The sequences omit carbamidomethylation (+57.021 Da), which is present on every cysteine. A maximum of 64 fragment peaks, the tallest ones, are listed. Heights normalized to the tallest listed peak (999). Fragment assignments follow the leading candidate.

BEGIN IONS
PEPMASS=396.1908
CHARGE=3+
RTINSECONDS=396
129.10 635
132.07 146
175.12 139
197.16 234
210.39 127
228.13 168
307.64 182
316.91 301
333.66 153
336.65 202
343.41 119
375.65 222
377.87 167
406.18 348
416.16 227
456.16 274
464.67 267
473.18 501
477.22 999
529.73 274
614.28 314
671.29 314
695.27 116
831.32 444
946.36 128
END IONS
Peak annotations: 175.12 [y1], 228.13 [int. IN], 307.64 [y5(2+)], 406.18 [y3], 416.16 [y7(2+)], 464.67 [y8-NH3(2+)], 473.18 [y8(2+)], 477.22 [y4], 529.73 [y9(2+)], 614.28 [y5], 671.29 [y6], 831.32 [y7]
Peptide call: KINCGHACAR (confident, 99%)
Theoretical neutral mass: 1185.5495 Da | Precursor error: +0.9 ppm | Backbone bonds with an ion: 8 of 9 | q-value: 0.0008 | Precursor neutral mass: 1185.551 Da | Residues the ladder does not order: C8-A9

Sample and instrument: The sample: organism: Nicotiana benthamiana. Digestion of the proteins employed trypsin. The instrument was Orbitrap Exploris 480, and the fragmentation method was HCD.